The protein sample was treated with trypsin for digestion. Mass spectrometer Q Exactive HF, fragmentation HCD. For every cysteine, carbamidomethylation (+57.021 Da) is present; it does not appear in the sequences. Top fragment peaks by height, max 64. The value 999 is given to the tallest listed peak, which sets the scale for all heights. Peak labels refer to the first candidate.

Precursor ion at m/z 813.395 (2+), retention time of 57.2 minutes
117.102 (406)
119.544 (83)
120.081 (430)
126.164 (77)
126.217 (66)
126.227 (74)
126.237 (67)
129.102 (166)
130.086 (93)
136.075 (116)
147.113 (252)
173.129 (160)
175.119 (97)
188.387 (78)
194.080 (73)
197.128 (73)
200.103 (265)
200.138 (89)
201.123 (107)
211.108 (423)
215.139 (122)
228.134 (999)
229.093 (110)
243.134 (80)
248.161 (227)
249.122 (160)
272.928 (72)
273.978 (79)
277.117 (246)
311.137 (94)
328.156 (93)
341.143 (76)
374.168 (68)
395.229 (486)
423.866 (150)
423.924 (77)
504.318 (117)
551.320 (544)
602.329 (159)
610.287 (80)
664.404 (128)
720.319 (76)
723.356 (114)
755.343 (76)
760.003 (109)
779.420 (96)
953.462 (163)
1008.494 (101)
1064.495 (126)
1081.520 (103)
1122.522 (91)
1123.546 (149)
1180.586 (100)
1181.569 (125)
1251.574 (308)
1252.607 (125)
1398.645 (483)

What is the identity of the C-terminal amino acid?
K, lysine.

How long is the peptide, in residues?
Number of residues: 14.

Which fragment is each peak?
147.113: y1; 248.161: y2; 395.229: y3; 551.320: y5; 664.404: y6; 779.420: y7; 1008.494: y9; 1122.522: y10; 1251.574: y11; 1398.645: y12; 228.134: b2; 129.102: y1-H2O; 130.086: y1-NH3; 755.343: y13-NH3(2+); 211.108: b2-NH3; 200.138: a2; 229.093: internal NN; 249.122: internal FT; 277.117: internal FE; 120.081: imm F

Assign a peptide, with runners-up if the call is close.
* VQFENNDDIGVFTK | almost certain

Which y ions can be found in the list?
y1, y2, y3, y5, y6, y7, y9, y10, y11 and y12.

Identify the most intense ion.
It is b2 at m/z 228.134: the first 2 residues (VQ), charge 1+.